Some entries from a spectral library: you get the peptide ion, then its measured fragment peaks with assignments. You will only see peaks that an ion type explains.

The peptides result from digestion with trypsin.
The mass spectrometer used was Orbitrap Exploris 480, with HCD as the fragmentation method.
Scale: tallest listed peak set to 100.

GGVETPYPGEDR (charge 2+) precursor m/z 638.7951
	129.102 ; intensité 23 int(GV-CO)
	157.096 ; intensité 5 int(GV)
	175.119 ; intensité 10 y1
	213.088 ; intensité 5 int(ET-H2O)
	214.119 ; intensité 13 b3
	229.119 ; intensité 6 int(VE)
	231.098 ; intensité 5 int(ET)
	290.147 ; intensité 4 y2
	315.167 ; intensité 7 a4
	343.162 ; intensité 6 b4
	416.216 ; intensité 5 a5
	417.194 ; intensité 7 y7++
	426.200 ; intensité 5 b5-H2O
	444.210 ; intensité 7 b5
	467.717 ; intensité 4 y8++
	573.264 ; intensité 37 y5
	629.791 ; intensité 5 p-H2O++
	630.292 ; intensité 7 p-H2O++ iso1
	736.328 ; intensité 8 y6
	833.380 ; intensité 100 y7
	934.429 ; intensité 22 y8
	1045.458 ; intensité 4 y9-H2O
	1063.475 ; intensité 11 y9
Confidence: 0.99

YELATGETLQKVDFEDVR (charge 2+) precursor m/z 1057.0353
	136.077 ; intensité 13 Y immonium
	175.120 ; intensité 17 y1
	265.120 ; intensité 15 a2
	274.189 ; intensité 100 y2
	293.115 ; intensité 57 b2
	406.201 ; intensité 39 b3
	665.325 ; intensité 42 y5
	780.364 ; intensité 21 y6
	818.913 ; intensité 14 y14++
	879.431 ; intensité 34 y7
	910.984 ; intensité 32 y16++
	911.480 ; intensité 51 y16++ iso1
	1007.522 ; intensité 31 y8
	1048.021 ; intensité 22 p-H2O++
	1135.588 ; intensité 28 y9
	1248.662 ; intensité 18 y10
	1333.707 ; intensité 16 b12
	1349.732 ; intensité 22 y11
	1448.722 ; intensité 14 b13
	1535.807 ; intensité 17 y13
	1636.836 ; intensité 15 y14
Confidence: 0.99

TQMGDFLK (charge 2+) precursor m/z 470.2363
	101.072 ; intensité 14 Q immonium
	104.054 ; intensité 3 M immonium
	120.081 ; intensité 12 F immonium
	129.103 ; intensité 11 y1-H2O
	130.087 ; intensité 9 y1-NH3
	147.114 ; intensité 17 y1
	202.120 ; intensité 6 a2
	212.105 ; intensité 6 b2-H2O
	230.115 ; intensité 49 b2
	260.198 ; intensité 12 y2
	304.096 ; intensité 12 int(MGD)
	320.126 ; intensité 9 int(GDF)
	407.266 ; intensité 16 y3
	410.705 ; intensité 14 y7-H2O++
	433.210 ; intensité 4 int(GDFL)
	451.168 ; intensité 9 int(MGDF)
	579.318 ; intensité 36 y5
	710.359 ; intensité 100 y6
	821.388 ; intensité 21 y7-NH3
	838.420 ; intensité 5 y7
Confidence: 0.99